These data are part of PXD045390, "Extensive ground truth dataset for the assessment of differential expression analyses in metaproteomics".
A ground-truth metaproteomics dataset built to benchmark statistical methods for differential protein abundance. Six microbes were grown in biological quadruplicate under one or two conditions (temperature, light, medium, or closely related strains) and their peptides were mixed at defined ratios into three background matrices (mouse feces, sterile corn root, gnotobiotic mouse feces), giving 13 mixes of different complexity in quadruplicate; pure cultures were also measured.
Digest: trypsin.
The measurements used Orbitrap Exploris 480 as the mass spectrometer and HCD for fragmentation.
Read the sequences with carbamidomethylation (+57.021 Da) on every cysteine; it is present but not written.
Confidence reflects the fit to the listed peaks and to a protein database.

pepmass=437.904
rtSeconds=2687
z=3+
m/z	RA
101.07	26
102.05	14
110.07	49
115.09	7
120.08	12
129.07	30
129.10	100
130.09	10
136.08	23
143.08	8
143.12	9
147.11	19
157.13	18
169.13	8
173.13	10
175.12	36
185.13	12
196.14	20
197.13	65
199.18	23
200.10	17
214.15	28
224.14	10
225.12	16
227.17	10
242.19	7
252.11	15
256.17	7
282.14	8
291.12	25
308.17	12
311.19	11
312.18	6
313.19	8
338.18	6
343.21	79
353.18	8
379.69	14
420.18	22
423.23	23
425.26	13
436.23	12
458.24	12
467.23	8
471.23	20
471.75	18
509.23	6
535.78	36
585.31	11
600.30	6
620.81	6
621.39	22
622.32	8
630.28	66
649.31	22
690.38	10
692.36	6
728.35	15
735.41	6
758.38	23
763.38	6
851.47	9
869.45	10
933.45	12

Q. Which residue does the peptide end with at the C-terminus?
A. R = arginine.

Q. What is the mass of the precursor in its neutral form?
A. 1310.690 Da, i.e. (m/z − 1.00728) × 3.

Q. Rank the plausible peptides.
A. QIGAALKGDDPAR - 99%

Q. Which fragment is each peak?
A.
ion	m/z
y3	343.21
y6	630.28
y1	175.12
y11++	535.78
a2	214.15
a1	101.07
y7	758.38
b5-H2O	423.23
y9++	471.75
internal GAA	200.10
b2-NH3	225.12
y7++	379.69
y4	458.24
y8++	436.23
b2-H2O	224.14
b3-NH3	282.14
internal IGAA	313.19
b4-NH3	353.18
internal AAL	256.17

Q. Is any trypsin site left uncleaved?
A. 1, C-terminal to K7.

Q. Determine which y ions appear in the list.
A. y1, y3, y4, y6, y7, y8, y9 and y11.